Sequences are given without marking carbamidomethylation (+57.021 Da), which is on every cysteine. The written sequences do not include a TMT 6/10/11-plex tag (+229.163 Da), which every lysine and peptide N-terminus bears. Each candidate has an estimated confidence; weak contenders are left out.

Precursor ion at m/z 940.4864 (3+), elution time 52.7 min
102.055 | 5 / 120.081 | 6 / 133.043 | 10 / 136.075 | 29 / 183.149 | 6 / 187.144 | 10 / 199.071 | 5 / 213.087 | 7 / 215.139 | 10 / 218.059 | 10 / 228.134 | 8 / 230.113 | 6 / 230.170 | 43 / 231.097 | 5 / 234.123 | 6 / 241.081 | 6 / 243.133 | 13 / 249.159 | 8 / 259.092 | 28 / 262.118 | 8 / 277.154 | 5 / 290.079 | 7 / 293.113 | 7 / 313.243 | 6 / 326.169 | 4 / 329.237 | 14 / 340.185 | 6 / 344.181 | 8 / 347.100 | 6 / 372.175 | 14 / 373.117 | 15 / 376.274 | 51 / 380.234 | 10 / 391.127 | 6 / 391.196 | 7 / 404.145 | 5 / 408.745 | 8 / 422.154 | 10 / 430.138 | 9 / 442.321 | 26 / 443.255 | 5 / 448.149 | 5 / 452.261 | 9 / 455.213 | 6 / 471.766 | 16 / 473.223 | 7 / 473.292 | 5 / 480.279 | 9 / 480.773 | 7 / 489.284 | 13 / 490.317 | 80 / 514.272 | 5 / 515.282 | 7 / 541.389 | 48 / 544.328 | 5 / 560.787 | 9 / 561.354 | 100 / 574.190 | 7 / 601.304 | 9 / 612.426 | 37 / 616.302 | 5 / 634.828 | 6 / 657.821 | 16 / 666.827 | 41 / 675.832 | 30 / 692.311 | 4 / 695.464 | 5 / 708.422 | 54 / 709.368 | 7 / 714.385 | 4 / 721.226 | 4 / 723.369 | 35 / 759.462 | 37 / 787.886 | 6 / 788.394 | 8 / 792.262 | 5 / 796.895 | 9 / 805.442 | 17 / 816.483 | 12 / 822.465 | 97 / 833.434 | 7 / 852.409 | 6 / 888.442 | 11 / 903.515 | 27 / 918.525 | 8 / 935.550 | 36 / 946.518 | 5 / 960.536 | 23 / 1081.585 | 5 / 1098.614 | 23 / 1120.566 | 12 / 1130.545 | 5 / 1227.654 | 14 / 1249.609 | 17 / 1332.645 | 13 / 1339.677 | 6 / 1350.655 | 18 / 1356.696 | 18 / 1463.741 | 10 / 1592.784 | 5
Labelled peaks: imm(E) (102.055) | imm(F) (120.081) | imm(C(cam)) (133.043) | imm(Y) (136.075) | TI-CO internal (187.144) | ET-H2O internal (213.087) | TI internal (215.139) | GC internal (218.059) | IN internal (228.134) | intact tag (230.170) | ET internal (231.097) | NF-CO internal (234.123) | EE-H2O internal (241.081) | IE internal (243.133) | YI-CO internal (249.159) | EE internal (259.092) | NF internal (262.118) | YI internal (277.154) | CE internal (290.079) | EY internal (293.113) | ETI-H2O internal (326.169) | b1 (329.237) | ETI internal (344.181) | GCE internal (347.100) | IEE internal (372.175) | CET-H2O internal (373.117) | y1 (376.274) | CET internal (391.127) | YIN internal (391.196) | EEY-H2O internal (404.145) | EEY internal (422.154) | b2 (442.321) | GCET internal (448.149) | ETIE internal (473.223) | y2-NH3 (473.292) | y2 (490.317) | b3 (541.389) | y3-NH3 (544.328) | y3 (561.354) | b4 (612.426) | b5-CH4SO (695.464) | y4 (708.422) | b5 (759.462) | y5-NH3 (805.442) | b6 (816.483) | y5 (822.465) | b7 (903.515) | y6-NH3 (918.525) | y6 (935.550) | b8 (960.536) | y7-NH3 (1081.585) | y7 (1098.614) | b9 (1120.566) | y8 (1227.654) | b10 (1249.609) | b11-H2O (1332.645) | y9-NH3 (1339.677) | b11 (1350.655) | y9 (1356.696) | b12 (1463.741) | b13 (1592.784)
Possible peptides:
1. VIVAM[Oxidation]GSGCETIEEYINFANK, probability 99%
Elemental formula: C118[13C]8H201N27[15N]2O39S2
Calculated mass: 2818.4287 Da
Precursor mass error: +3.1 ppm
Explained intensity: 75%
Backbone bonds with an ion: 20 of 20

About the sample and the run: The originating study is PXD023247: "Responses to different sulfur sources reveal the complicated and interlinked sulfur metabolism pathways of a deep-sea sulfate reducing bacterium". Sample source (organism): Oceanidesulfovibrio marinus. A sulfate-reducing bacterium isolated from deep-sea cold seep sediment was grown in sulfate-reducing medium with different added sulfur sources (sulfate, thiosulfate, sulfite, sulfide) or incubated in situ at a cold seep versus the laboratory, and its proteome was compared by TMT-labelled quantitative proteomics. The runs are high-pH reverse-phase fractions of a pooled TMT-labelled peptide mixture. Sample conditions: run type: fraction series; strain: CS1; material: cells. Protease for the digest: trypsin. The fragmentation method was HCD, and the measurements were made on Q Exactive Plus.